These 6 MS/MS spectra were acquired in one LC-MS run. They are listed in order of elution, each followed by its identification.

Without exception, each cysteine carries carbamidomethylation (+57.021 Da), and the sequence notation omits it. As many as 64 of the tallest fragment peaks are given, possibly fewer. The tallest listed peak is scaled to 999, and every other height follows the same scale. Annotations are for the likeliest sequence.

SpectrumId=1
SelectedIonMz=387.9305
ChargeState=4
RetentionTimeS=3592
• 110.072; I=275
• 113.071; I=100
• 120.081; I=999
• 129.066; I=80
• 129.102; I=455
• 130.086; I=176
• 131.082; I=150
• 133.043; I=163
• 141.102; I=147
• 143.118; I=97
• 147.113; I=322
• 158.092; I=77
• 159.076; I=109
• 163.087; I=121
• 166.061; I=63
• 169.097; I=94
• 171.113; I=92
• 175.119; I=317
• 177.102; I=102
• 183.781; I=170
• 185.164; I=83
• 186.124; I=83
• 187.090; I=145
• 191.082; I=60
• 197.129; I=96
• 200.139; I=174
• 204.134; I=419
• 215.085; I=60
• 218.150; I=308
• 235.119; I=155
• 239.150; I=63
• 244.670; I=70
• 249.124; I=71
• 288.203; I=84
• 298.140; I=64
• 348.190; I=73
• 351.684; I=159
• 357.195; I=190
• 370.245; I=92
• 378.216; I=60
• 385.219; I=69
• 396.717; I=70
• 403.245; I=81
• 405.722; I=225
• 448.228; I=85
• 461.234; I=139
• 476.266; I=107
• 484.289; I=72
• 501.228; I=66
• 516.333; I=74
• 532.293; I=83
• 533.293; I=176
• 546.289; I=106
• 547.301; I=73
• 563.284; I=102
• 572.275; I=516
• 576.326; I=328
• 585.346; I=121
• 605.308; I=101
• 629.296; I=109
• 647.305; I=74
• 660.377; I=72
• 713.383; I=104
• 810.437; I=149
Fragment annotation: 120.081 is imm(F), 129.102 is y1-H2O, 576.326 is y4, 147.113 is y1, 110.072 is imm(H), 405.722 is y6 2+, 357.195 is y5 2+, 130.086 is y1-NH3, 133.043 is imm(C(cam)), 131.082 is a2, 810.437 is y6, 461.234 is y7-H2O 2+, 159.076 is b2, 713.383 is y5, 563.284 is y9-H2O 2+, 348.190 is y5-H2O 2+, 396.717 is y6-H2O 2+
Leading candidate: GTCSGFEPHSWRK
Certainty: fairly confident

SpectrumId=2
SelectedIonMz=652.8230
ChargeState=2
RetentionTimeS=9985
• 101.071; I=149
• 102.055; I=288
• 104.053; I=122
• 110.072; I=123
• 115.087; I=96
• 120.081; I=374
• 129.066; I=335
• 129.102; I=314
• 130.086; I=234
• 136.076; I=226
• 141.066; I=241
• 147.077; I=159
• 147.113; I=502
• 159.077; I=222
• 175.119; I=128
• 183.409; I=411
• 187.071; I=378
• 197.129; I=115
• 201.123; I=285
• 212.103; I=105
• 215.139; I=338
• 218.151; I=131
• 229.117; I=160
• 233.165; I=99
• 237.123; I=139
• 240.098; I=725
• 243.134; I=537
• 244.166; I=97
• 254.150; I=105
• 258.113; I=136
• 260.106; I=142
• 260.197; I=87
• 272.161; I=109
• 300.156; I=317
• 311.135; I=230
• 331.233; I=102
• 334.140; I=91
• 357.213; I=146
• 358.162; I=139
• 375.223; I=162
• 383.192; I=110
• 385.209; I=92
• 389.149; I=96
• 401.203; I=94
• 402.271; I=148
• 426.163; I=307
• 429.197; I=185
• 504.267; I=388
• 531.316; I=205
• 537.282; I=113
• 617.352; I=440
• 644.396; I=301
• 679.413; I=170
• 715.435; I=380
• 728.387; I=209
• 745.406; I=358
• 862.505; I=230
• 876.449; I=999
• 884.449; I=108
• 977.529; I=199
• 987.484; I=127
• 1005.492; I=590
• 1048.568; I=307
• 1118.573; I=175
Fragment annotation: 876.449 is y7, 1005.492 is y8, 147.113 is y1, 617.352 is y5, 504.267 is y4, 187.071 is b2, 745.406 is y6, 300.156 is b3, 129.102 is y1-H2O, 102.055 is imm(E), 130.086 is y1-NH3, 159.077 is a2, 728.387 is y6-NH3, 429.197 is b4, 1118.573 is y9, 375.223 is y3, 101.071 is imm(Q), 357.213 is y3-H2O, 358.162 is DLE internal, 987.484 is y8-H2O, 104.053 is imm(M), 272.161 is a3, 389.149 is EMQ internal, 401.203 is a4, 260.197 is y2
Leading candidate: ADLEMQIEN[Deamidated]LK
Certainty: confident

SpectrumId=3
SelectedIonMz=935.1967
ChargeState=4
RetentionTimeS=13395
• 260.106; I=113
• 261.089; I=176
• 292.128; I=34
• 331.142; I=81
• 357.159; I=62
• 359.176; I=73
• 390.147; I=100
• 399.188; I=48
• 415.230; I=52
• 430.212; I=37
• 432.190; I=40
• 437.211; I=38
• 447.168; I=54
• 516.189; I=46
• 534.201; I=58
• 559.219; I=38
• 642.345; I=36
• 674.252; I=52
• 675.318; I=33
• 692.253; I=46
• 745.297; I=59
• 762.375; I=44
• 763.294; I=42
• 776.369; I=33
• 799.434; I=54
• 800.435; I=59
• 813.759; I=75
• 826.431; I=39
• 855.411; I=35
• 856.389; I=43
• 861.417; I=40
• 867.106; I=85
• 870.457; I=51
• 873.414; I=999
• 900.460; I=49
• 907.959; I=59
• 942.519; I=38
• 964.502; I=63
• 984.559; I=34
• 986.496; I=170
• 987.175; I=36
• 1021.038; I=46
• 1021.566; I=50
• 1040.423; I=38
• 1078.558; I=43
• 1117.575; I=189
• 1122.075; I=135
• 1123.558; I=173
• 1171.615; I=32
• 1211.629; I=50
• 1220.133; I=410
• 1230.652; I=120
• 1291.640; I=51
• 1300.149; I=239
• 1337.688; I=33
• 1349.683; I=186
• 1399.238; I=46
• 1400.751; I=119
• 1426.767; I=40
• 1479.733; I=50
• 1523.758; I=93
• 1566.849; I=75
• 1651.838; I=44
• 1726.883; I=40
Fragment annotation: 873.414 is y8, 1220.133 is y22 2+, 1300.149 is y23 2+, 1349.683 is y24 2+, 261.089 is b2, 1123.558 is y10, 986.496 is y9, 1122.075 is y20 2+, 260.106 is CV internal, 390.147 is b3-H2O, 1523.758 is y14, 867.106 is y23 3+, 331.142 is ACV internal, 813.759 is y22 3+, 359.176 is CVV internal, 964.502 is y17 2+, 357.159 is VCP internal, 907.959 is y16 2+, 534.201 is b5-H2O, 447.168 is b4-H2O, 415.230 is y4, 1291.640 is y23-NH3 2+, 1211.629 is y22-NH3 2+, 399.188 is PVSD internal, 1021.038 is y18 2+, 762.375 is y14 2+, 1651.838 is y15, 856.389 is y8-NH3, 1078.558 is y19 2+, 432.190 is TACV internal, 826.431 is y15 2+, 1040.423 is b10, 437.211 is y8 2+, 430.212 is ACVV internal, 855.411 is y8-H2O, 292.128 is FGS internal, 675.318 is y6, 776.369 is y7, 1337.688 is y12, 1171.615 is y21 2+
Leading candidate: EMFGSGTACVVCPVSDILYKGETIHIPTMENGPK
Certainty: confident

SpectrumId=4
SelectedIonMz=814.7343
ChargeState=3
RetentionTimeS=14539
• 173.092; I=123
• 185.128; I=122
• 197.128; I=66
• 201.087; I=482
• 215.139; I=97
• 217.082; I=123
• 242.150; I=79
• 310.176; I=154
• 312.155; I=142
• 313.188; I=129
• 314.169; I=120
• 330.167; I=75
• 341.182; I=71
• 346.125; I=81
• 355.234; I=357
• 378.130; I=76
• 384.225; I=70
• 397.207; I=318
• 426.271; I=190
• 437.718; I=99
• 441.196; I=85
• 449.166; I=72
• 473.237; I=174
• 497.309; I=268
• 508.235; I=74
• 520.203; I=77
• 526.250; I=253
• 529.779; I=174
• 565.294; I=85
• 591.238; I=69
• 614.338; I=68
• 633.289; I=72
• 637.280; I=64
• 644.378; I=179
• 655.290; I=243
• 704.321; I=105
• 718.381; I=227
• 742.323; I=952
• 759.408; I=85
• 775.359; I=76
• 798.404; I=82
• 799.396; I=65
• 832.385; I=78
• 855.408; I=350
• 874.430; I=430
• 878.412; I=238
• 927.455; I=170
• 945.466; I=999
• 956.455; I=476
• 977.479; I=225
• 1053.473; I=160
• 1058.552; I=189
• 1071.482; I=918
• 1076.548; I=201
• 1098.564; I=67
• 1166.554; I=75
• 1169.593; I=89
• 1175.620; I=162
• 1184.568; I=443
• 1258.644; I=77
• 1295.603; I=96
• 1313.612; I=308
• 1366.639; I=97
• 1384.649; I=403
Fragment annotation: 945.466 is b9, 742.323 is y6, 1071.482 is y9, 201.087 is AE internal, 956.455 is y8, 1184.568 is y10, 874.430 is b8, 1384.649 is y12, 355.234 is b3, 855.408 is y7, 397.207 is y3, 1313.612 is y11, 497.309 is b5, 526.250 is y4, 655.290 is y5, 426.271 is b4, 1058.552 is b10, 644.378 is b6, 473.237 is b9 2+, 529.779 is b10 2+, 927.455 is b9-H2O, 1053.473 is y9-H2O, 310.176 is y2, 312.155 is LDT-H2O internal, 173.092 is AE-CO internal, 217.082 is DT internal, 185.128 is AI internal, 314.169 is IAE internal, 437.718 is b8 2+, 215.139 is TL internal, 1366.639 is y12-H2O, 1295.603 is y11-H2O, 759.408 is b7, 565.294 is b11 2+, 346.125 is SEE internal, 378.130 is FDD internal, 330.167 is LDT internal, 1166.554 is y10-H2O, 508.235 is y4-H2O, 449.166 is AFDD internal, 197.128 is TL-H2O internal, 637.280 is y5-H2O
Leading candidate: [Acetyl]-LAKAAFDDAIAELDTLSEESYK
Certainty: confident
Apparently also in the isolation window: GLLCGLGAGVAEAVVVVCPMETIK, 3+, precursor 815.10. Ions: 718.381 is y6, 878.412 is y7, 977.479 is y8, 1076.548 is y9, 1098.564 is b12, 1169.593 is b13, 1175.620 is y10

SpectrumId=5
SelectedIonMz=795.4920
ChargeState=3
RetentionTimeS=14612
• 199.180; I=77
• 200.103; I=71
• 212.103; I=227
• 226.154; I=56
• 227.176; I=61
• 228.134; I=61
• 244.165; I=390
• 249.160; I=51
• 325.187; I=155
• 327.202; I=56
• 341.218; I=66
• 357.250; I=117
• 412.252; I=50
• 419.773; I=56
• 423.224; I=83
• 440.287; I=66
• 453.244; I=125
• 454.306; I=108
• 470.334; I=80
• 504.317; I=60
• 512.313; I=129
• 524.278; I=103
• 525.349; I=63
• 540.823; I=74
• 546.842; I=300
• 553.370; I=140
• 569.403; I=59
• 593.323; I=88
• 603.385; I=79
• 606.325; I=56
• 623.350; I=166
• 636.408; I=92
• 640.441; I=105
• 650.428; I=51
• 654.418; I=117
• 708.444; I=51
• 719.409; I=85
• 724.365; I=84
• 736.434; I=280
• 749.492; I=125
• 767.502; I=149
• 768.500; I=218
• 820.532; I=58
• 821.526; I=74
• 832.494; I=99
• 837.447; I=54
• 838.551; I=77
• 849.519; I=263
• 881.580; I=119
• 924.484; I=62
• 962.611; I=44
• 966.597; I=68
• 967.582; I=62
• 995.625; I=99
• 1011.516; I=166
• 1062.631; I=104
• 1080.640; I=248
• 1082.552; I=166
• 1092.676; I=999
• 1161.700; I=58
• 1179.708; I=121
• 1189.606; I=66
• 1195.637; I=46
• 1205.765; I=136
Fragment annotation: 1092.676 is y10, 244.165 is y2, 546.842 is y10 2+, 1080.640 is b11, 212.103 is PN internal, 768.500 is y7, 623.350 is PNIQAV internal, 325.187 is LPN internal, 767.502 is b7, 553.370 is b5, 1205.765 is y11, 512.313 is b10 2+, 453.244 is PNIQ internal, 749.492 is b7-H2O, 1179.708 is b12, 881.580 is y8, 357.250 is y3, 654.418 is b6, 454.306 is b4, 640.441 is y6, 1062.631 is b11-H2O, 995.625 is y9, 636.408 is b6-H2O, 470.334 is y4, 603.385 is y11 2+, 199.180 is LL-CO internal, 540.823 is b11 2+, 200.103 is AQ internal, 966.597 is b9, 228.134 is NI internal, 227.176 is LL internal, 569.403 is y5, 1161.700 is b12-H2O, 820.532 is b8-H2O, 419.773 is b8 2+, 327.202 is GGVL internal, 226.154 is y2-H2O, 412.252 is IQAV internal
Leading candidate: [Acetyl]-LLGKVTIAQGGVLPNIQAVLLPK
Certainty: confident

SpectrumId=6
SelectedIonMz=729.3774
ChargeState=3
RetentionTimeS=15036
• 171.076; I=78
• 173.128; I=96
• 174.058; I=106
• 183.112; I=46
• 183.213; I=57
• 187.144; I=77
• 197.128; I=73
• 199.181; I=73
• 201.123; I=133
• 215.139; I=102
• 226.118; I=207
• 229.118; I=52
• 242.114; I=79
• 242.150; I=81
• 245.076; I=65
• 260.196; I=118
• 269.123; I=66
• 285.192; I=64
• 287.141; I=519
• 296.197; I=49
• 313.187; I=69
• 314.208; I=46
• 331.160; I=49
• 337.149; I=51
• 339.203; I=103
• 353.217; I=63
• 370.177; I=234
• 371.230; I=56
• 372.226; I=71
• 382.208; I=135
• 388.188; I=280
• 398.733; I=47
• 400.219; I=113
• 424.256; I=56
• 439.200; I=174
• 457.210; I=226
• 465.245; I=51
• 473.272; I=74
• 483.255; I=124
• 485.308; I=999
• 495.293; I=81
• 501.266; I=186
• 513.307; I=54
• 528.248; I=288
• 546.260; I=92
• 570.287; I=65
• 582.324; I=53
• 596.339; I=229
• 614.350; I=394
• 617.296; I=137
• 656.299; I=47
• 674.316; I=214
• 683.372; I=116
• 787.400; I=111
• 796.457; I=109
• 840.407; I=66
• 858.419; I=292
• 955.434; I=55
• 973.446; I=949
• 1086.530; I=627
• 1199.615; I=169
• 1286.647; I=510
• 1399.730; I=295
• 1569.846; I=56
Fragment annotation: 485.308 is y4, 973.446 is y8, 1086.530 is y9, 287.141 is b2, 1286.647 is y11, 614.350 is y5, 1399.730 is y12, 858.419 is y7, 528.248 is b5-H2O, 388.188 is b3, 370.177 is b3-H2O, 596.339 is y5-H2O, 457.210 is b4-H2O, 674.316 is b7, 226.118 is PQ internal, 1199.615 is y10, 617.296 is b6, 201.123 is IS internal, 260.196 is y2, 787.400 is b8, 174.058 is b1, 339.203 is PQL internal, 215.139 is IT internal, 173.128 is IS-CO internal, 546.260 is b5, 242.150 is QL internal, 187.144 is IT-CO internal, 197.128 is IT-H2O internal, 313.187 is AAGI internal, 840.407 is y7-H2O, 245.076 is DE internal, 1569.846 is y14, 371.230 is y3-NH3, 955.434 is y8-H2O, 229.118 is LD internal, 331.160 is TSAA internal, 296.197 is IIS-H2O internal, 183.112 is IS-H2O internal, 314.208 is IIS internal
Leading candidate: [Acetyl]-MITSAAGIISLLDEDEPQLK
Certainty: confident

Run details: The sample material stems from Homo sapiens. Sample conditions: material: high-grade serous ovarian tumour tissue; clinical group: high-grade serous ovarian cancer. Proteolysis: trypsin. MS2 fragmentation method: HCD.